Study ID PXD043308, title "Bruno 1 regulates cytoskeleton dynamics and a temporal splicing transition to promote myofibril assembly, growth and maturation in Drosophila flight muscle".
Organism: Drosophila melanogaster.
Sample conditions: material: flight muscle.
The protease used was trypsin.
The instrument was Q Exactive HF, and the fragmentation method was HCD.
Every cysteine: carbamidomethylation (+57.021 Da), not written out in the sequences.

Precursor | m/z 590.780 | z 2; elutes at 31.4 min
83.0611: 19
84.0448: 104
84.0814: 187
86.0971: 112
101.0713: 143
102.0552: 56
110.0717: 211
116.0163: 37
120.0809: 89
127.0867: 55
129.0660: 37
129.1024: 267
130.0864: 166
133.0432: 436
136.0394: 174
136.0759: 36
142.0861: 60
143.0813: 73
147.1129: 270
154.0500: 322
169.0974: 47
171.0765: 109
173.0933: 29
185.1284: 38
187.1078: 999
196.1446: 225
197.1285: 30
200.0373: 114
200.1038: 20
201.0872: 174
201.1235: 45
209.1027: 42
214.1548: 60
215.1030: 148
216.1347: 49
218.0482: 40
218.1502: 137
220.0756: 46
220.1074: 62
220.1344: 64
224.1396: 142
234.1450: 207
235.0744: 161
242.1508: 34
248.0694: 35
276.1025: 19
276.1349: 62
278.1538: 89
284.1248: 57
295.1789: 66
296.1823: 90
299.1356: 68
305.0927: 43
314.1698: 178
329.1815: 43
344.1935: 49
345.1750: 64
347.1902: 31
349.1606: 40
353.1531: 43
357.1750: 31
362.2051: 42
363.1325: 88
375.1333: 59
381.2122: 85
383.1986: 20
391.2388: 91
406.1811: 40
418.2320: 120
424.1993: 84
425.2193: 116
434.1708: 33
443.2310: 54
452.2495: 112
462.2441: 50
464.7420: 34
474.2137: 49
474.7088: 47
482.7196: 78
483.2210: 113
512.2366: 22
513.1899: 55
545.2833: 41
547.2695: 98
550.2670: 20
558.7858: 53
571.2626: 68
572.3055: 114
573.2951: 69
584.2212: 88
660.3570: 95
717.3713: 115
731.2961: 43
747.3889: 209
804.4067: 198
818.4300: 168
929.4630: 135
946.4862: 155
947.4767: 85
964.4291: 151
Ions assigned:
y1 147.1129
y2 218.1502
y3 347.1902
y4 418.2320
y5 547.2695
y6 660.3570
y7 747.3889
y8 818.4300
y9 946.4862
b2 235.0744
b3 363.1325
b4 434.1708
y1-H2O 129.1024
y1-NH3 130.0864
y2-NH3 201.1235
y3-H2O 329.1815
y9-NH3 929.4630
y9-H2O++ 464.7420
b2-CH4SO 171.0765
b3-CH4SO 299.1356
internal-LEA 314.1698
Imm-E-H2O 84.0448
Imm-K-NH3 84.0814
Imm-L/I 86.0971
Imm-Q 101.0713
Imm-E 102.0552
Call: SM[+15.9949]QASLEAEAK (confidence 0.99)
Modifications: oxidation on M2
Intensity explained: 32%
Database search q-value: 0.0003
Precursor neutral mass: 1179.545 Da
Residues whose order the peaks leave open: S1-M2